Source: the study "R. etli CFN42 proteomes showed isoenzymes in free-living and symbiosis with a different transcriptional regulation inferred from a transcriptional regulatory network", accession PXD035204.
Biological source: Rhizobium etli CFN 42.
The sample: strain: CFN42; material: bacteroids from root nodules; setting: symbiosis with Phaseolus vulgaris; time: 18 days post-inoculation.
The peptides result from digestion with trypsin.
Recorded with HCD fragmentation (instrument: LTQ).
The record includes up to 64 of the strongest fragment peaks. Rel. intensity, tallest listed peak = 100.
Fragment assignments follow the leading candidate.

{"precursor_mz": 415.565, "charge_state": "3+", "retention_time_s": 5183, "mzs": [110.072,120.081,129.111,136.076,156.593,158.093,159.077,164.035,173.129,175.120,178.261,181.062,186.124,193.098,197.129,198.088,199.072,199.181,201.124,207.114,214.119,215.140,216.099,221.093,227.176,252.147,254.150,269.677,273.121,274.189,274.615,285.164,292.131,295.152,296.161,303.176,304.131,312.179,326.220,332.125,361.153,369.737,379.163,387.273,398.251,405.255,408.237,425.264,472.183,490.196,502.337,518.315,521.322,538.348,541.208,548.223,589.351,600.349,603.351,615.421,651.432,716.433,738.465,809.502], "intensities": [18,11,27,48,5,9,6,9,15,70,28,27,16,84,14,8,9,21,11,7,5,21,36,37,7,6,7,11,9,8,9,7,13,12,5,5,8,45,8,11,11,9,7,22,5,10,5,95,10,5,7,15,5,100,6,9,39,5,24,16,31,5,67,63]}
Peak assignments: 110.072 imm. H, 136.076 imm. Y, 156.593 y2++, 158.093 y1-NH3, 159.077 int. AS, 173.129 int. SI-CO, 175.120 y1, 193.098 int. GY-CO, 198.088 b2-H2O, 199.072 b2-NH3, 199.181 int. IL-CO, 201.124 int. SI, 216.099 b2, 221.093 int. GY, 227.176 int. IL, 269.677 y4++, 273.121 b3, 292.131 int. GYA, 295.152 y2-NH3, 312.179 y2, 326.220 y5++, 369.737 y6++, 379.163 int. GYAS, 405.255 y7++, 408.237 y3-NH3, 425.264 y3, 490.196 b5-NH3, 521.322 y4-NH3, 538.348 y4, 651.432 y5, 738.465 y6, 809.502 y7
Leading candidate: SQGYASILLHR
Conf.: 0.99
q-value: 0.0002; Protein match: Phosphoglycerate mutase protein (RHE_CH02353, Q2K7Q3); Protein positions: 211-221